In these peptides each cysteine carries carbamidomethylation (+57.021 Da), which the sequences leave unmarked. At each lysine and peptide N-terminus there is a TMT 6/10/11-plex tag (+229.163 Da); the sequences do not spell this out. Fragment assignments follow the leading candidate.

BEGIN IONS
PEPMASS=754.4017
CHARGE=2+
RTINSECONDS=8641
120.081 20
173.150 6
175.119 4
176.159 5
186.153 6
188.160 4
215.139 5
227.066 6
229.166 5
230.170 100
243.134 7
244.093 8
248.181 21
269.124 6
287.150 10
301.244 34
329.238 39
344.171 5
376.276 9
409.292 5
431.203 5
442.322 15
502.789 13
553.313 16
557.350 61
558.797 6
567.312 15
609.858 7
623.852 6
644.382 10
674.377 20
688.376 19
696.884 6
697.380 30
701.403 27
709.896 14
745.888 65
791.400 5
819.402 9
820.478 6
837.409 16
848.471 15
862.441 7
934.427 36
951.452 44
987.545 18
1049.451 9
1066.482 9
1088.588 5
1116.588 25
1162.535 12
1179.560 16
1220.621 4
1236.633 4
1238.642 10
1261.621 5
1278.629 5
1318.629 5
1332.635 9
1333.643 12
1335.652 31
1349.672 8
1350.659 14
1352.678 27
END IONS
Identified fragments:
120.081,imm F
215.139,int. EI-CO
230.170,tag ion
243.134,int. EI
244.093,y2-H2O
301.244,a1
329.238,b1
442.322,b2
502.789,b7^2
557.350,b3
558.797,b8-NH3^2
567.312,b8^2
623.852,b9^2
644.382,b4
688.376,b10^2
701.403,b5
745.888,parent-NH3^2
820.478,a6
848.471,b6
934.427,y8-NH3
951.452,y8
987.545,b7-NH3
1049.451,y9-NH3
1066.482,y9
1116.588,b8-NH3
1162.535,y10-NH3
1179.560,y10
What it could be:
#1 VLDSGFREIEN | 99%
Mods: only the fixed ones | Precursor error: +0.5 ppm | Share of listed intensity explained: 64% | Bonds covered: 10 of 10 | From protein: Polymeric immunoglobulin receptor (PIGR, P01833) | Species: Homo sapiens | Precursor neutral mass: 1506.789 Da | Cleavage: one end was not made by the enzyme | Order not shown by the fragments: none

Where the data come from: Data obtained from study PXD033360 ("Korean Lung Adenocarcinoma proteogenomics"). This sample is of Homo sapiens origin. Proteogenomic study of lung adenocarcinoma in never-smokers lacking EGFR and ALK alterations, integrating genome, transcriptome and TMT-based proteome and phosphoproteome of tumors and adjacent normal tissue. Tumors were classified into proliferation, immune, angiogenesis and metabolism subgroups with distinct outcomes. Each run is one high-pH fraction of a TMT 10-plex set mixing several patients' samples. Conditions of this sample: material: lung tissue; clinical group: never-smoker lung adenocarcinoma without EGFR or ALK alteration; extract: tryptic peptides, high-pH reversed-phase fraction, global proteome; fraction: 7. Protease used: trypsin. Fragmentation was carried out by HCD, with Q Exactive as the instrument.